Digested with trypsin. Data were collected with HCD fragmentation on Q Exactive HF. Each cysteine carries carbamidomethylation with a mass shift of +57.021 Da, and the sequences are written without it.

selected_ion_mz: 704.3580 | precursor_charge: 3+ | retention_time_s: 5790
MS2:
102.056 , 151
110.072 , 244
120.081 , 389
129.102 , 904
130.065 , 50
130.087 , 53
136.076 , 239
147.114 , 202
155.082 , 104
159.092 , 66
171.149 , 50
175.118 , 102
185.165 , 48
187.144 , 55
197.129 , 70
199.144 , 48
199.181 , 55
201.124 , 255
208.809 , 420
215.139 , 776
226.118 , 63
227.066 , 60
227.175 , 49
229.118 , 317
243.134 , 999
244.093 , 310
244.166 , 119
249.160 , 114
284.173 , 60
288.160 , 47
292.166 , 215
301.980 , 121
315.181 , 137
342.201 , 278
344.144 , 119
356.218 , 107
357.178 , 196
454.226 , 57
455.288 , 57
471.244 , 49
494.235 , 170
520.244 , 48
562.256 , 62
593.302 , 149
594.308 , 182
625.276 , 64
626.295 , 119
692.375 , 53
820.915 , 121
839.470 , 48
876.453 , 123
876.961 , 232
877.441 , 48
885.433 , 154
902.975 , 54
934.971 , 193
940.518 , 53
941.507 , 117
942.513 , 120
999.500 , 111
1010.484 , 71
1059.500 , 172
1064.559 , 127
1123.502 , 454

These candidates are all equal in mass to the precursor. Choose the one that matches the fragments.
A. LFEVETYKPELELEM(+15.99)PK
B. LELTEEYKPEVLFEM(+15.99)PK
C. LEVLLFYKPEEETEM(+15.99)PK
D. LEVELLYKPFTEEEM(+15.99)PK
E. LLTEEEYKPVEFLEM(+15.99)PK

Best fit: D
The b and y ion matches total 4 for A, 7 for B, 9 for C, 13 for D and 5 for E.

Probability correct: 99%
Labelled peaks: 102.056 is immonium E, 120.081 is immonium F, 129.102 is y1-H2O, 130.087 is y1-NH3, 136.076 is immonium Y, 147.114 is y1, 199.181 is int LL-CO, 201.124 is int EV-CO, 215.139 is a2, 227.175 is int LL, 229.118 is int EV, 243.134 is b2, 244.166 is y2, 292.166 is int YK, 342.201 is b3, 356.218 is int ELL, 455.288 is int VELL, 471.244 is b4, 520.244 is y4, 562.256 is y9^2, 626.295 is y10^2, 820.915 is y13^2, 885.433 is y14^2, 902.975 is y15-CH4SO^2, 934.971 is y15^2, 999.500 is y16^2, 1059.500 is y9-CH4SO, 1123.502 is y9